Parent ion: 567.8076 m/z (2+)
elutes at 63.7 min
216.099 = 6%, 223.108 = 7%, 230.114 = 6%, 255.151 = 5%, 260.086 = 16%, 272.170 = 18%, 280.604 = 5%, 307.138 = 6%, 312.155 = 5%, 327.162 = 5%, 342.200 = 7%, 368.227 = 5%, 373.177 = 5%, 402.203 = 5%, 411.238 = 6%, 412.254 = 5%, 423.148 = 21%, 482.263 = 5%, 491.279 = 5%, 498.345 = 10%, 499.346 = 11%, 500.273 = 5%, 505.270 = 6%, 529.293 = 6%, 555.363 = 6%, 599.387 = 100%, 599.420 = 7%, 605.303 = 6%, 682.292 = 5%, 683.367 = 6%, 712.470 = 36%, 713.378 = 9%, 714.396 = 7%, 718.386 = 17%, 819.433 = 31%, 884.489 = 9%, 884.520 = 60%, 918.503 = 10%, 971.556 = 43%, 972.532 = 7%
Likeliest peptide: YSGDITIIPR
Est. probability: 0.99
Competing matches: n/a
Modifications: none; Formula: C51H83N13O16; Mass error: -6.5 ppm; Matched intensity: 59%; From protein: Triacylglycerol lipase ptl3 (ptl3, Q9Y827); Location: 413-422; Species: Schizosaccharomyces pombe; Precursor neutral mass: 1133.601 Da
Identified fragments:
m/z 223.108: a2
m/z 260.086: internal SGD
m/z 272.170: y2
m/z 368.227: y3-NH3
m/z 423.148: b4
m/z 498.345: y4
m/z 599.387: y5
m/z 712.470: y6
m/z 884.520: y8
m/z 971.556: y9

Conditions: Sample: Schizosaccharomyces pombe 927. The sample: material: mitochondria; extract: anti-cMyc immunoprecipitate. Proteins were digested with trypsin. What were the spectra measured on? timsTOF Pro.